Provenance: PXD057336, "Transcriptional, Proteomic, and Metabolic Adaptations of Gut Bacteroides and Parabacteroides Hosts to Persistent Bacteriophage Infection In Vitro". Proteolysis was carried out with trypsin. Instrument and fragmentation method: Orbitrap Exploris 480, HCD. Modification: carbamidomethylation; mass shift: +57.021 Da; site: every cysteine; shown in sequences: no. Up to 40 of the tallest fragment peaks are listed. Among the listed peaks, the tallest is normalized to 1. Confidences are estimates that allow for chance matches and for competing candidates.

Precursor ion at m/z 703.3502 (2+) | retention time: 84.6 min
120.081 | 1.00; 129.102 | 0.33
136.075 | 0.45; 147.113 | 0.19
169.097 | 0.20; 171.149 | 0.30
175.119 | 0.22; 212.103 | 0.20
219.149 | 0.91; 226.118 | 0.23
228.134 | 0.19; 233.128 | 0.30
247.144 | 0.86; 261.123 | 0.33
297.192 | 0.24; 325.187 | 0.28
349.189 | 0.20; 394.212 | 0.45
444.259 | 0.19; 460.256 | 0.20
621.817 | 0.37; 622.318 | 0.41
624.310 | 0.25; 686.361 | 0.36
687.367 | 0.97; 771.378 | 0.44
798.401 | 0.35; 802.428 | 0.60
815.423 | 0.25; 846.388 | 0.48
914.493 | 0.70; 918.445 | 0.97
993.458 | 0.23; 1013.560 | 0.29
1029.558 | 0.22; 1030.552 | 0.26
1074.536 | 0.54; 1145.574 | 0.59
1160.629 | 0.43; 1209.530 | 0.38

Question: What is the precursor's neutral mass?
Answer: In daltons, 1404.686, from (m/z − 1.00728) × 2.

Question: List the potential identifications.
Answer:
1) YPAGVFFTSNFR (confidence 99%)

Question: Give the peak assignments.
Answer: imm(F) (120.081), y7 (918.445), y10 (1145.574), y9 (1074.536), imm(Y) (136.075), y6 (771.378), y11++ iso1 (622.318), y11++ (621.817), b2 (261.123), a2 (233.128), internal-PAGV (325.187), y5 (624.310), internal-PAG (226.118), y1 (175.119), internal-AGV (228.134)
Probably co-isolated: FVFVVQPDNTLK, charge 2, m/z 703.88; its peaks: y1 (147.113), b2 (247.144), b3 (394.212), y6 (687.367), y7 (815.423), y8 (914.493), y9 (1013.560), y10 (1160.629)